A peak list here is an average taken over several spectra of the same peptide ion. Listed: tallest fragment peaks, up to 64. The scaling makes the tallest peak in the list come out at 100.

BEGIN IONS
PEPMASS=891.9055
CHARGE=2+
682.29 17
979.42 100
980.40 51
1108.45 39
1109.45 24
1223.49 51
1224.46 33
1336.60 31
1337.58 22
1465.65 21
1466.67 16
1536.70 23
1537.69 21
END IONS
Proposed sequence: M[+15.9949]VAELDEPAEMNYVR
Certainty: 99%
Modified residues: oxidation on M1
Elemental formula: C75H119N19O27S2
Calculated mass: 1781.7964 Da
Intensity explained: 100%
Order not shown by the fragments: M1-V2, P8-E10, M11-R15
Assignments: 682.29 y5; 979.42 y8; 980.40 y8 13C; 1108.45 y9; 1109.45 y9 13C; 1223.49 y10; 1224.46 y10 13C; 1336.60 y11; 1337.58 y11 13C; 1465.65 y12; 1466.67 y12 13C; 1536.70 y13; 1537.69 y13 13C

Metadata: Sample source (organism): Zea mays. The data were collected using HCD fragmentation. Low-resolution MS/MS; allow 0.5 m/z on fragment masses.